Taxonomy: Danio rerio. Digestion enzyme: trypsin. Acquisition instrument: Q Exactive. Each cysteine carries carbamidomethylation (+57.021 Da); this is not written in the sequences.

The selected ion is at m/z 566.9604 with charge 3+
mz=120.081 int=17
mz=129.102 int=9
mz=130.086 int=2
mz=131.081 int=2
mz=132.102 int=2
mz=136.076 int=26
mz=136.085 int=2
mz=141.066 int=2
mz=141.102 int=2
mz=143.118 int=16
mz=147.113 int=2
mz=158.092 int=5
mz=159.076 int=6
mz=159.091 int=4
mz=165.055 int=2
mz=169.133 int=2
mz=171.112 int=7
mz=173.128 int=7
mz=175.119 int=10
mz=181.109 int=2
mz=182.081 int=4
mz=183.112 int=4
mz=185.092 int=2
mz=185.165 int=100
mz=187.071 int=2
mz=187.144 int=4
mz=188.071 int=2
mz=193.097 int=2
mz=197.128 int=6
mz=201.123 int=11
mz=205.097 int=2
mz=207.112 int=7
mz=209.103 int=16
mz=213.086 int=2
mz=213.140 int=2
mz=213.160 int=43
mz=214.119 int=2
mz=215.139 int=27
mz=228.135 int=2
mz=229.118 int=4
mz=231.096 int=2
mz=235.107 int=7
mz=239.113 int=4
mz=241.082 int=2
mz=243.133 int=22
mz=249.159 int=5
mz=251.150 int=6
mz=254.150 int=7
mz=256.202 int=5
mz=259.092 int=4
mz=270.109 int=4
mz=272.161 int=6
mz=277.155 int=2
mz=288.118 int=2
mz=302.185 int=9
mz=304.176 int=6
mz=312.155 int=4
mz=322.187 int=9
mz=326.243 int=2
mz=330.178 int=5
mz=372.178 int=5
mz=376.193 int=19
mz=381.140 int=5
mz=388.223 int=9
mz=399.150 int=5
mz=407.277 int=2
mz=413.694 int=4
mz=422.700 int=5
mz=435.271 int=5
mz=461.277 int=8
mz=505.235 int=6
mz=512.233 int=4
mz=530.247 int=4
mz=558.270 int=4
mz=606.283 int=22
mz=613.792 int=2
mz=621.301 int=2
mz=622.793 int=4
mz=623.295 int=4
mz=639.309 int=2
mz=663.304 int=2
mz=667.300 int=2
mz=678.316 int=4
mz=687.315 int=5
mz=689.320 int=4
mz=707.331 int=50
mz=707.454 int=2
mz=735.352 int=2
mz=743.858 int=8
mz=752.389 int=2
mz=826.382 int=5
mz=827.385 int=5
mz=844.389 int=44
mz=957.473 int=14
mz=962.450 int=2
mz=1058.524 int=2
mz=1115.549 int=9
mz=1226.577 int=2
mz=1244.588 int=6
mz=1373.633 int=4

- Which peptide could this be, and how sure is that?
  IVLEEGTLHTTEGSGR
Assignment confidence: 0.99

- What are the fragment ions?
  {"175.119": "y_1+", "376.193": "y_4+", "505.235": "y_5+", "606.283": "y_6+", "707.331": "y_7+", "844.389": "y_8+", "422.700": "y_8++", "957.473": "y_9+", "1058.524": "y_10+", "1115.549": "y_11+", "558.270": "y_11++", "1244.588": "y_12+", "622.793": "y_12++", "1373.633": "y_13+", "687.315": "y_13++", "743.858": "y_14++", "213.160": "b_2+", "326.243": "b_3+", "158.092": "y_1-NH3+", "689.320": "y_7-H2O+", "826.382": "y_8-H2O+", "413.694": "y_8-H2O++", "1226.577": "y_12-H2O+", "613.792": "y_12-H2O++", "678.316": "y_13-H2O++", "735.352": "y_14-NH3++", "185.165": "a_2+", "131.081": "int. GT-CO", "141.066": "int. GT-H2O", "159.076": "int. GT", "187.071": "int. EG", "187.144": "int. TL-CO", "197.128": "int. TL-H2O", "213.086": "int. TE-H2O", "215.139": "int. TL", "231.096": "int. TE", "239.113": "int. HT", "241.082": "int. EE-H2O", "243.133": "int. LE", "251.150": "int. LH", "254.150": "int. GTL-H2O", "259.092": "int. EE", "270.109": "int. EGT-H2O", "272.161": "int. GTL", "288.118": "int. EGT", "372.178": "int. LEE", "623.295": "y_12++ isotope", "827.385": "y_8-H2O+ isotope"}

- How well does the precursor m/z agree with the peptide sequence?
  By calculation the m/z is 566.9601, which means an error of +0.6 ppm.

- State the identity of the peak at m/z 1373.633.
  The ion at m/z 1373.633 is y_13+, corresponding to the last 13 residues (EEGTLHTTEGSGR), charge 1+.